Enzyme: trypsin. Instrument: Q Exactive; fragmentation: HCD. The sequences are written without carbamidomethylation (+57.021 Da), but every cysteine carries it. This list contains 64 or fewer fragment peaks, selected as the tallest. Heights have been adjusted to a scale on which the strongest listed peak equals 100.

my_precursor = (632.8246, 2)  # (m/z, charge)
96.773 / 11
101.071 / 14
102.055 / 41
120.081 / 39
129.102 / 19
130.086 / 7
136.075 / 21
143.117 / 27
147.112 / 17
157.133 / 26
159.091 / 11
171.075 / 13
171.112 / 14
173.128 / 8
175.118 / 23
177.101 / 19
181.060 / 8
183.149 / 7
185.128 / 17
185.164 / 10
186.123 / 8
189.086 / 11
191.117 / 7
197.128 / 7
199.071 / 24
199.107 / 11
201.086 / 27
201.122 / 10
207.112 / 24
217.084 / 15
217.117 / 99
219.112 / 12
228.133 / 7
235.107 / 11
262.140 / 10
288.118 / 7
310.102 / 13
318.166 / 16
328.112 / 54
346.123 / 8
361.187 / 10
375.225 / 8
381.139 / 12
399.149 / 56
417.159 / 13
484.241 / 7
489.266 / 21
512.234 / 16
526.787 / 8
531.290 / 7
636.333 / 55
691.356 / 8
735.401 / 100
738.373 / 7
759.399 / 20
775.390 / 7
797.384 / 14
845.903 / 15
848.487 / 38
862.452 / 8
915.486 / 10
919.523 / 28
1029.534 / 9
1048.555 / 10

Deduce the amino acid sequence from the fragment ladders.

Precursor neutral mass is 1263.635 Da (m/z 632.8246, charge state 2+).

Series: y; read from: C-terminus; start: water plus a proton (19.018):
y1 147.112: +128.094 = K
y2 262.140: +115.028 = D
y3 375.225: +113.085 = L/I
y4 489.266: +114.041 = N
y5 636.333: +147.067 = F
y6 735.401: +99.068 = V
y7 848.487: +113.086 = L/I
y8 919.523: +71.036 = A
y9 1048.555: +129.032 = E
What is left from the last y ion to MH+: 216.09 = a gap (could be D + T, or E + S, in either order)

From a start of one proton (1.007), the b ions read from the N-terminal end:
b2 217.084: +216.077 = a gap (could be D + T, or E + S, in either order)
b3 346.123: +129.039 = E
b4 417.159: +71.036 = A

Combined: (216.077 Da)EALVFNLDK. These steps give only the mass of each gap. L = Leu or Ile.

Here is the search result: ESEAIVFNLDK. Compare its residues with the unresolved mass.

216.077 Da is ES, whose residues add up to 216.075.
The whole peptide comes to 1263.635 Da, against 1263.635 measured.

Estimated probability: 0.99
Peaks accounted for: 147.112 [y1] | 262.140 [y2] | 375.225 [y3] | 489.266 [y4] | 636.333 [y5] | 735.401 [y6] | 848.487 [y7] | 919.523 [y8] | 1048.555 [y9] | 217.084 [b2] | 346.123 [b3] | 417.159 [b4] | 129.102 [y1-H2O] | 130.086 [y1-NH3] | 199.071 [b2-H2O] | 328.112 [b3-H2O] | 399.149 [b4-H2O] | 512.234 [b5-H2O] | 102.055 [a1] | 189.086 [a2] | 157.133 [int. AI-CO] | 185.128 [int. AI] | 201.086 [int. EA] | 228.133 [int. NL] | 288.118 [int. SEA] | 361.187 [int. VFN] | 120.081 [imm(F)]